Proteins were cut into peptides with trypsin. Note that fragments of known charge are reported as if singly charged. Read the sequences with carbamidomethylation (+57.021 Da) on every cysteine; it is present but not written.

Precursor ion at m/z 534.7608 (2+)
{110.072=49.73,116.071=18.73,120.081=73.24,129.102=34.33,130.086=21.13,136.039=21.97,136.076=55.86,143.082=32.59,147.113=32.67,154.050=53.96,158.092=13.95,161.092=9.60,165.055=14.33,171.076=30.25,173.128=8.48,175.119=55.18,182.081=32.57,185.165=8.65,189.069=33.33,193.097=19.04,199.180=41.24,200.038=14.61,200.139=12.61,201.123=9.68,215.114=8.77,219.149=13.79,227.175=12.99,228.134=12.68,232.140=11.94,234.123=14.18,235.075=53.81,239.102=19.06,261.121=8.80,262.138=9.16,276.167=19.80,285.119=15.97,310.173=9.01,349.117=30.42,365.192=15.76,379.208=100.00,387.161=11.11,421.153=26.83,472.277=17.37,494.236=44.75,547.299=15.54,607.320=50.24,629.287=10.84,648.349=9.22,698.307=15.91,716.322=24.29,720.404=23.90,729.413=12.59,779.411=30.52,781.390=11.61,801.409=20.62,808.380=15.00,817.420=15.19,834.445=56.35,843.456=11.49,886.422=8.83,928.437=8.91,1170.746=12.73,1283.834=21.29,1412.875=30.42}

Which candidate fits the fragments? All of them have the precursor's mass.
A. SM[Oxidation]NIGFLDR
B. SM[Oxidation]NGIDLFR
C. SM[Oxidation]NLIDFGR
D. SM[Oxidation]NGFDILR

SM[Oxidation]NLIDFGR (C). b and y ion matches: 6 for A, 5 for B, 9 for C and 5 for D.

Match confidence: 99%
Annotated peaks:
imm F: 120.081
y1-NH3: 158.092
b2-CH4SO: 171.076
y1: 175.119
y2-NH3: 215.114
y2: 232.140
b2: 235.075
b3-CH4SO: 285.119
b3: 349.117
y3: 379.208
y4: 494.236
y5: 607.320
y6: 720.404
y7-NH3: 817.420
y7: 834.445